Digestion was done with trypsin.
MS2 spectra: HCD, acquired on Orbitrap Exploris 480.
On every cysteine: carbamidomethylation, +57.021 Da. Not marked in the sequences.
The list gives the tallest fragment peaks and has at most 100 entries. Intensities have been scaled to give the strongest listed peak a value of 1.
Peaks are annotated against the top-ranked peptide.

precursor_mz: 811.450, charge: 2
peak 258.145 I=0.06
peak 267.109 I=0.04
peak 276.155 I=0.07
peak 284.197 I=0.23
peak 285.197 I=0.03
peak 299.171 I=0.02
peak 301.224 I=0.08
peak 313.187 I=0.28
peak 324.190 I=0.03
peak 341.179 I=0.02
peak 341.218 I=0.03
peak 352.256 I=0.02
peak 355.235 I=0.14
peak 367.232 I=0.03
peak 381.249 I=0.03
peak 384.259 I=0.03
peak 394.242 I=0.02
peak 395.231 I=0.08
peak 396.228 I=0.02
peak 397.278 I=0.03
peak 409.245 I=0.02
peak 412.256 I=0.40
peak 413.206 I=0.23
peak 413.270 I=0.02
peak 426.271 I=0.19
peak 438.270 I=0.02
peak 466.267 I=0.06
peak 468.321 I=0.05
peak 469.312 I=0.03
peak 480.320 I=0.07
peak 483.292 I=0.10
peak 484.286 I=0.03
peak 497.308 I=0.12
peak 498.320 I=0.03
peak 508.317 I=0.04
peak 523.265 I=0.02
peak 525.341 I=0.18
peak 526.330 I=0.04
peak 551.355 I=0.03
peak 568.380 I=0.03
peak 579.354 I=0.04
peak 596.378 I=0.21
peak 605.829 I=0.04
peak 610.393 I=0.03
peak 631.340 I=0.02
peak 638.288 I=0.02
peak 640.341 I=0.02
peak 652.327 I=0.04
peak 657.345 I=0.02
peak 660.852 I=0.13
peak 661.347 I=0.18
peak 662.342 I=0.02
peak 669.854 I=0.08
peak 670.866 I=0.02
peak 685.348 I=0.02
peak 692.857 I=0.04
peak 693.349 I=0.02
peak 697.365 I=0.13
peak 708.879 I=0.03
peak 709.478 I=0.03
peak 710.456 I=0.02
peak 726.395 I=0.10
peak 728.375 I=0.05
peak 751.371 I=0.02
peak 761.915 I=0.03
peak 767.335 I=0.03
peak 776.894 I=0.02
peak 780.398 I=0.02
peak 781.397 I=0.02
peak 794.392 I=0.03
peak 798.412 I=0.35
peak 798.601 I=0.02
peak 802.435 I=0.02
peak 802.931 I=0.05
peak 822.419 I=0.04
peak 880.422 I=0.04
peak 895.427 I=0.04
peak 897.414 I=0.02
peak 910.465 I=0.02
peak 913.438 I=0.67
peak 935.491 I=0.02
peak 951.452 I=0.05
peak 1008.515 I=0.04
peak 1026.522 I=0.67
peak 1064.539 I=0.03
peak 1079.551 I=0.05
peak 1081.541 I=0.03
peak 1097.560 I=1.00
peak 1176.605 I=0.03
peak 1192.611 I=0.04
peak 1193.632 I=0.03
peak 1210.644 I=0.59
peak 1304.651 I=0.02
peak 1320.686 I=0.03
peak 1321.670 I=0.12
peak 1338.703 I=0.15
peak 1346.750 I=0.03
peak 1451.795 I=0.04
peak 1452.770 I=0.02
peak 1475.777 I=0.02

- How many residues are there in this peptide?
  A total of 15 residues.

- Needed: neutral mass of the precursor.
  1620.885 Da = 2 × (m/z − 1.00728).

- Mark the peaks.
  1097.560 y10, 1026.522 y9, 913.438 y8, 1210.644 y11, 412.256 b4, 798.412 y7, 313.187 internal-AIQ, 284.197 b3, 596.378 b6, 426.271 internal-AIQL, 661.347 y12-NH3²⁺, 525.341 b5, 1338.703 y12, 355.235 internal-IQL, 660.852 y12-H2O²⁺, 697.365 y6, 1321.670 y12-NH3, 726.395 y13²⁺, 669.854 y12²⁺, 395.231 b4-NH3, 276.155 y2, 258.145 y2-H2O, 802.931 parent-NH3²⁺, 1079.551 y10-H2O, 267.109 internal-HE, 895.427 y8-H2O, 508.317 b5-NH3, 579.354 b6-NH3, 1451.795 y13, 1008.515 y9-H2O, 605.829 y11²⁺, 761.915 y14²⁺, 1320.686 y12-H2O, 384.259 a4, 568.380 a6, 1346.750 b13, 640.341 y5, 1475.777 b14, 394.242 b4-H2O, 780.398 y7-H2O

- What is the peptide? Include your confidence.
  VAIQLAIDTGNIHEK - confident, 99%